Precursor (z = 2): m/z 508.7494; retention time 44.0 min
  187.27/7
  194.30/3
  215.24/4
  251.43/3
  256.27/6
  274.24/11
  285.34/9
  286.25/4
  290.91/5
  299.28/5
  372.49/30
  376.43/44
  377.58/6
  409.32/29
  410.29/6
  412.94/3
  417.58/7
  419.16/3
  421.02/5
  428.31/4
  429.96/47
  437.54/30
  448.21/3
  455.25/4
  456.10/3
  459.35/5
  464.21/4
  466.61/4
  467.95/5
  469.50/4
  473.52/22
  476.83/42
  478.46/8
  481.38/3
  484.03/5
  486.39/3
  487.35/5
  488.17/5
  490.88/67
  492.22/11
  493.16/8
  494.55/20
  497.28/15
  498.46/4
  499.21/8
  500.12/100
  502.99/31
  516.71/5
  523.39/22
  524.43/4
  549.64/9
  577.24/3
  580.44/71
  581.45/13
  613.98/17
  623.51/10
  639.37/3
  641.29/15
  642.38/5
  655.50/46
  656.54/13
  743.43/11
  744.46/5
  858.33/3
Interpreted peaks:
m/z 376.43: y1 +K[TMT6plex]
m/z 523.39: y2 +M[Oxidation]
m/z 580.44: y3 +G
m/z 743.43: y4 +Y
m/z 372.49: y4++
m/z 429.96: y5++ +D
m/z 473.52: y6++ +S
m/z 274.24: b3 +ASD
m/z 641.29: b6 +YGM[Oxidation]
m/z 256.27: b3-H2O
m/z 409.32: a4
m/z 500.12: parent-H2O++
m/z 377.58: y1 iso1
m/z 524.43: y2 iso1
m/z 581.45: y3 iso1
m/z 642.38: b6 iso1
m/z 744.46: y4 iso1
Shortlist:
#1 ASDYGM[Oxidation]K[TMT6plex] (confidence 99%)
Error: -0.5 ppm
Matched intensity: 48%
Backbone bonds with an ion: 6 of 6
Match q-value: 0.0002
Source protein: Malectin (Mlec, Q6ZQI3)
Position in protein: 78-84
Neutral mass: 1015.484 Da

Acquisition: Taxonomy: Mus musculus. Experimental condition: strain: C2C12; material: myoblast cells; treatment: APEX-galectin-1 proximity labeling; extract: streptavidin enrichment of biotinylated proteins. Proteolysis was carried out with trypsin. Instrument: Orbitrap Fusion; fragmentation: CID. MS2 resolution: low (0.5 m/z tolerance).